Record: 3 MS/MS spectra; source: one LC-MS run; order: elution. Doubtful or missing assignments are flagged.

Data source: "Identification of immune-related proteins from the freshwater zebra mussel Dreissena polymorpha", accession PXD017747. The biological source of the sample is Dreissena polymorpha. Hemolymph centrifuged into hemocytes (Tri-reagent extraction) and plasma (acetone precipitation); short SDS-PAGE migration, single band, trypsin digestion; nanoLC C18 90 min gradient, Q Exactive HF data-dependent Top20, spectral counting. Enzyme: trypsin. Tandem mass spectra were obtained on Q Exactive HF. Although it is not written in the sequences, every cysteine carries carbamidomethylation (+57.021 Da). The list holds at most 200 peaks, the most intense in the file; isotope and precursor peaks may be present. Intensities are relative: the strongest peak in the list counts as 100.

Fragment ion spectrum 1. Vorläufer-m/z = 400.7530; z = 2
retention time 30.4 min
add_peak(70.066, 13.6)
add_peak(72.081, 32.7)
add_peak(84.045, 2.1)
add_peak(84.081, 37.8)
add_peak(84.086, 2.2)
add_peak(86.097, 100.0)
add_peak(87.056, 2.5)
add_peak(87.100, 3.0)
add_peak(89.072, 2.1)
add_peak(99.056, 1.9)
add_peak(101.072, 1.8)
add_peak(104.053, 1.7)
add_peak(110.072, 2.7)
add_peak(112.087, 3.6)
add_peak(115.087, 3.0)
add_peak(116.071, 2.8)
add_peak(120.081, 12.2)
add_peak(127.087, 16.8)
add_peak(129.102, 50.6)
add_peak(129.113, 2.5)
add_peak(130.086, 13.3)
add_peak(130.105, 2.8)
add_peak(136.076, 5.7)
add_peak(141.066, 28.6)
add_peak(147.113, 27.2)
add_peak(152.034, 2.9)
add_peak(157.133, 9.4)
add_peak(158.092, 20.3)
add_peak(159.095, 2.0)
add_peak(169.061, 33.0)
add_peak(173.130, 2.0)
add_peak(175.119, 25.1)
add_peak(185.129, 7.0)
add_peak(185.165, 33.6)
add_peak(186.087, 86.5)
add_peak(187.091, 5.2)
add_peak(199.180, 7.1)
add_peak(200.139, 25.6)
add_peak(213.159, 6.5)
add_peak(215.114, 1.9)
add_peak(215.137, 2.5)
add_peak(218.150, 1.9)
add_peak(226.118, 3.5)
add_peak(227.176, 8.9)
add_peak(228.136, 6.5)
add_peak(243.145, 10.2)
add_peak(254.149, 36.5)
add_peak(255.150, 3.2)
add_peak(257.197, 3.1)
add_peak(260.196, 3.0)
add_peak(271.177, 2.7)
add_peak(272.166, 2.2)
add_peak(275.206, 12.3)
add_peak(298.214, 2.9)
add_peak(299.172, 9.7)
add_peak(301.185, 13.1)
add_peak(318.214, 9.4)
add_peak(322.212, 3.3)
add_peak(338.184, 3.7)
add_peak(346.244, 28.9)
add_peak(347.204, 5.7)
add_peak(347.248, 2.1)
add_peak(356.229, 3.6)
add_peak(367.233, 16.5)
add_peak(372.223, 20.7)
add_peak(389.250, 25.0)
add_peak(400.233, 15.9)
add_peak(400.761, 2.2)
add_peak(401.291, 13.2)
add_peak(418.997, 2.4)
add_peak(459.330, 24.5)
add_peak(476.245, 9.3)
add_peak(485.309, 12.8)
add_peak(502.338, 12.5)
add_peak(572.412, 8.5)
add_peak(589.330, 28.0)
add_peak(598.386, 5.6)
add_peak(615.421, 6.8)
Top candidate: ANLLAK(+43.01)K
Confidence in the match: 0.85
Bonds covered: 5 of 6; Organism: Dreissena polymorpha; Observed mass: 799.491 Da
Matched peaks: immonium K-NH3 at 84.081 | immonium L/I at 86.097 | immonium N at 87.056 | immonium L/I M+1 at 87.100 | y1-H2O at 129.102 | y1-NH3 at 130.086 | y1-H2O M+1 at 130.105 | y1 at 147.113 | internal-LA-CO at 157.133 | a2 at 158.092 | a2 M+1 at 159.095 | b2-NH3 at 169.061 | internal-LA at 185.129 | b2 at 186.087 | b2 M+1 at 187.091 | internal-LL-CO at 199.180 | internal-NL-CO at 200.139 | internal-LL at 227.176 | internal-NL at 228.136 | internal-AK(+43.01) at 243.145 | a3 at 271.177 | internal-LLA at 298.214 | b3 at 299.172 | y2-NH3 at 301.185 | y2 at 318.214 | internal-LAK(+43.01) at 356.229 | y3-NH3 at 372.223 | y3 at 389.250 | y4-NH3 at 485.309 | y4 at 502.338 | y5 at 615.421

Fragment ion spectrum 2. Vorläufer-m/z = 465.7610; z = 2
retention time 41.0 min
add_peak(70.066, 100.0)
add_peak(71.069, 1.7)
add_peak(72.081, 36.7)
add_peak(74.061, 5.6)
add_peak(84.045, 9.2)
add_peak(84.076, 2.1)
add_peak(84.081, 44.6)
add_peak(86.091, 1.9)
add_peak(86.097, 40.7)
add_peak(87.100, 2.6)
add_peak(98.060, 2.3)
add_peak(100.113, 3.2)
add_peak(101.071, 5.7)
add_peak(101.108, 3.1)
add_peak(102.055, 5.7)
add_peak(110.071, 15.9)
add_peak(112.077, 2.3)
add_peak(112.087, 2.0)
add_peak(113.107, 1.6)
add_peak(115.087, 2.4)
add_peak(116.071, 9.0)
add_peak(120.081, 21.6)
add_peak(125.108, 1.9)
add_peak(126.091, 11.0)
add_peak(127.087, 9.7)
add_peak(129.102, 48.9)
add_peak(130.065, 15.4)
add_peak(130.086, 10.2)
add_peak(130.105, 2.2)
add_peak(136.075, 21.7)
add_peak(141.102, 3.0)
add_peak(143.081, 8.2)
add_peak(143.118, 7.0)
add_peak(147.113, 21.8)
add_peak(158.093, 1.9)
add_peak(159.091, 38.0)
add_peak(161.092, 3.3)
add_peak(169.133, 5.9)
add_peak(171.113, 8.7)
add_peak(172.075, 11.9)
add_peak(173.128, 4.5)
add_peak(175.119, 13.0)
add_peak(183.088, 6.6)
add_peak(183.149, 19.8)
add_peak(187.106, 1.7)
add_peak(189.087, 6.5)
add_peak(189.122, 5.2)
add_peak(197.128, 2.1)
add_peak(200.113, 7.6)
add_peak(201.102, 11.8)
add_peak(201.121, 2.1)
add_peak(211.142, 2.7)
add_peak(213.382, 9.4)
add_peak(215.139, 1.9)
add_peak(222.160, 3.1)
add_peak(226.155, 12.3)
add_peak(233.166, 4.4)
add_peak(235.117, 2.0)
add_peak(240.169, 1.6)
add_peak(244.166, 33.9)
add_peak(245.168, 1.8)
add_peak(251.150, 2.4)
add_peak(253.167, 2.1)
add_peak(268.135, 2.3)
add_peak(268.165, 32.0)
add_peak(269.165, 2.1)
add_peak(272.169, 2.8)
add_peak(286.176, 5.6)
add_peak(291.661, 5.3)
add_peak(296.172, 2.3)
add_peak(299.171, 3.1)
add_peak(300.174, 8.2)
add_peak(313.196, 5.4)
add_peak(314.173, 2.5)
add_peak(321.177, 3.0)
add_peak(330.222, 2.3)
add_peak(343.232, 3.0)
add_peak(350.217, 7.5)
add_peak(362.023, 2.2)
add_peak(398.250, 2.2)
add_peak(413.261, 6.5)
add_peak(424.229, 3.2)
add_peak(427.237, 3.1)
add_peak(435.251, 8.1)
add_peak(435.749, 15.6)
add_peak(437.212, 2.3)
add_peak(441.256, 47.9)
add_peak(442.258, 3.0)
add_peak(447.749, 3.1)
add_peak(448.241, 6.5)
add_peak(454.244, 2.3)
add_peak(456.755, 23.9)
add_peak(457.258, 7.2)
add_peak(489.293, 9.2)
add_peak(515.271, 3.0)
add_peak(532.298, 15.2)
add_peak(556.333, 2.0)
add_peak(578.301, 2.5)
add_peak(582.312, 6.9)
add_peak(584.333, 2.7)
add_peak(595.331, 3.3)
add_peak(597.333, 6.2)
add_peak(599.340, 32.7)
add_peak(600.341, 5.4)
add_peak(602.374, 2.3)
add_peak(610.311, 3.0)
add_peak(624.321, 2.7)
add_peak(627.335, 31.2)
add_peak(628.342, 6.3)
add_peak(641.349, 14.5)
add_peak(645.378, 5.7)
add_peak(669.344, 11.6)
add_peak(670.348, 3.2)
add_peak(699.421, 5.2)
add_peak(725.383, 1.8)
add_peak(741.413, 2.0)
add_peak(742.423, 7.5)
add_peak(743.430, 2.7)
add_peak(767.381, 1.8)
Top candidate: STPIWK(+43.01)R
Confidence in the match: 0.30
Observed mass: 929.507 Da
Matched peaks: immonium P at 70.066 | immonium P M+1 at 71.069 | immonium T at 74.061 | immonium L/I at 86.097 | immonium L/I M+1 at 87.100 | immonium R-NH3 at 112.087 | y1-NH3 at 158.093 | immonium W at 159.091 | a2 at 161.092 | y1 at 175.119 | b2 at 189.087 | prec-H2O++ at 456.755 | prec-H2O++ M+1 at 457.258 | y3-NH3 at 515.271 | y3 at 532.298 | y4 at 645.378 | y5 at 742.423 | y5 M+1 at 743.430

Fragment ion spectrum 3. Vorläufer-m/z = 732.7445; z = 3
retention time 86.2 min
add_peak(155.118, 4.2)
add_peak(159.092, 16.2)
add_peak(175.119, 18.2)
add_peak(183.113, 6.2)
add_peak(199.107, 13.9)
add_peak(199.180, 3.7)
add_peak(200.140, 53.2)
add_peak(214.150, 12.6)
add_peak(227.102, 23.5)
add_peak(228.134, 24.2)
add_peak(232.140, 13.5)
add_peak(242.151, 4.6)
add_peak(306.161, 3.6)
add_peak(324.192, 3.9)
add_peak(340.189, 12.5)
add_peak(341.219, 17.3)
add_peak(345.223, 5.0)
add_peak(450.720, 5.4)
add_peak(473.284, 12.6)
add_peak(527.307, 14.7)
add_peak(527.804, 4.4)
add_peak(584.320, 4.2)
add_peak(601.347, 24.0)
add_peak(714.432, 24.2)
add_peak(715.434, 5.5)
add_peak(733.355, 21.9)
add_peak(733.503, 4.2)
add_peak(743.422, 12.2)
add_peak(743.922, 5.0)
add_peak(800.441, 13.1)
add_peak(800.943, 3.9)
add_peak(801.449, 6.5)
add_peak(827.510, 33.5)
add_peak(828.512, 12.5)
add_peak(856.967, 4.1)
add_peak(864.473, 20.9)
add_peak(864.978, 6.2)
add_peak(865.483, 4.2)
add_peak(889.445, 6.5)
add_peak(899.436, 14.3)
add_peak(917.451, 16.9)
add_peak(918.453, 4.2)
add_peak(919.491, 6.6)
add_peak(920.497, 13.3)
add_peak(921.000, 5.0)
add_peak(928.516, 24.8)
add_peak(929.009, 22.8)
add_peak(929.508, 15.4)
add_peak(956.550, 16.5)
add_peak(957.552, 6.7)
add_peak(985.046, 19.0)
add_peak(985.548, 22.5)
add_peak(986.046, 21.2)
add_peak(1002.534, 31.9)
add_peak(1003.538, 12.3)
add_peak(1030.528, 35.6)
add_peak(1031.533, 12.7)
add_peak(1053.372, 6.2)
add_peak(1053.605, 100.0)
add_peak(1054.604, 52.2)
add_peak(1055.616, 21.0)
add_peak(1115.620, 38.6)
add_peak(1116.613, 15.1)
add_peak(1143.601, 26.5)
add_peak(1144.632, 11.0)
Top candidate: no reliable match
Observed mass: 2195.212 Da